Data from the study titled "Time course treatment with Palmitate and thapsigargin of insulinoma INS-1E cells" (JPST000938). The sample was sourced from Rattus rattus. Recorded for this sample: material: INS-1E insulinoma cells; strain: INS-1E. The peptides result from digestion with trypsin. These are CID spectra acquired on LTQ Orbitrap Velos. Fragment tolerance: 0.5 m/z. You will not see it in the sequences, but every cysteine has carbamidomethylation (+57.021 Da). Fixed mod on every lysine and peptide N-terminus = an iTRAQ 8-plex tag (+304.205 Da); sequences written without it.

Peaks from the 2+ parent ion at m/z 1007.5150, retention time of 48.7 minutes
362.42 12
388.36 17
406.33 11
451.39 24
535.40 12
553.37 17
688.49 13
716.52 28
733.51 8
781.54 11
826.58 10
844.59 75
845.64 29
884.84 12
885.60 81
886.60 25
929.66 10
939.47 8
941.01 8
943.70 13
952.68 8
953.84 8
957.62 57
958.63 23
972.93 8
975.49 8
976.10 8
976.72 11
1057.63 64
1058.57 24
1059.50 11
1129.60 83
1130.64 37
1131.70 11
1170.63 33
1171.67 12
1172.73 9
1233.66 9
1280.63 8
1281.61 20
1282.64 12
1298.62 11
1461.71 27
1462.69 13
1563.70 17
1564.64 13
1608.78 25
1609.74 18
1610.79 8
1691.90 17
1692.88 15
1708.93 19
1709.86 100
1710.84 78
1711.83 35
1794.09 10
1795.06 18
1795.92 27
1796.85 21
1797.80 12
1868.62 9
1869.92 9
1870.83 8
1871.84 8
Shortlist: {"TFYQIGDSW[Dioxidation]EK": 0.85}
Calculated monoisotopic mass: 2013.0305 Da
Precursor error: -7.5 ppm
Cleavages seen: 7 of 10
Source protein: Fibronectin (Fn1, P04937)
Residues: 568-578
Precursor neutral mass: 2013.015 Da
Order taken from the database: G6-D7, S8-E10
Peaks accounted for: 451.39 is y1, 885.60 is y4, 1057.63 is y6, 1170.63 is y7, 1298.62 is y8, 1461.71 is y9, 1608.78 is y10, 406.33 is b1, 553.37 is b2, 716.52 is b3, 844.59 is b4, 957.62 is b5, 1129.60 is b7, 1563.70 is b10, 781.54 is y3-NH3, 1280.63 is y8-H2O, 1281.61 is y8-NH3, 535.40 is b2-H2O, 826.58 is b4-H2O, 939.47 is b5-H2O, 688.49 is a3, 845.64 is b4 13C, 886.60 is y4 13C, 958.63 is b5 13C, 1058.57 is y6 13C, 1130.64 is b7 13C, 1171.67 is y7 13C, 1282.64 is y8-NH3 13C, 1462.69 is y9 13C, 1564.64 is b10 13C, 1609.74 is y10 13C